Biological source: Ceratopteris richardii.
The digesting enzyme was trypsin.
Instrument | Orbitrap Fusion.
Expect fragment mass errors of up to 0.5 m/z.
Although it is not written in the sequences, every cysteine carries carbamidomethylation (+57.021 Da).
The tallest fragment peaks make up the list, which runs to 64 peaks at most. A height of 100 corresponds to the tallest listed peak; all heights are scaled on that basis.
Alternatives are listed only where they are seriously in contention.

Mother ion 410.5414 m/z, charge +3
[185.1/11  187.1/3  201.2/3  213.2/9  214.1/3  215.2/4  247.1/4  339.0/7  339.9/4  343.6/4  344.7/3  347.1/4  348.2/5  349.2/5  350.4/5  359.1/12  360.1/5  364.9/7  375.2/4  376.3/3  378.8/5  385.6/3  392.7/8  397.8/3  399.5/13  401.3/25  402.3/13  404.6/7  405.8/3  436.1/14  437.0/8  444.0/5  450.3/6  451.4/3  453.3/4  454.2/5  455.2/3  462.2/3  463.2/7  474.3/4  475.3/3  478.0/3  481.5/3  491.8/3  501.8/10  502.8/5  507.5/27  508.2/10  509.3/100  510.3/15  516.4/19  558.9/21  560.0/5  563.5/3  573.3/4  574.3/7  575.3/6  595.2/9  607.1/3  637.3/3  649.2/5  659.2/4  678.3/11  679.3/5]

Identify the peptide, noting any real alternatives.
{"LVMHAGFDPSR": "99%"}

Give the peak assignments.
[(185.1, "a2"), (213.2, "b2"), (359.1, "y3"), (436.1, "b8^2"), (474.3, "y4"), (509.3, "y9^2"), (558.9, "y10^2"), (678.3, "y6"), (679.3, "y6 13C")]

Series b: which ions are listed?
b2 and b8.

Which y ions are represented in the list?
y3, y4, y6, y9 and y10.

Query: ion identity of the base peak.
m/z 509.3: y9^2, the last 9 residues (MHAGFDPSR), charge 2+.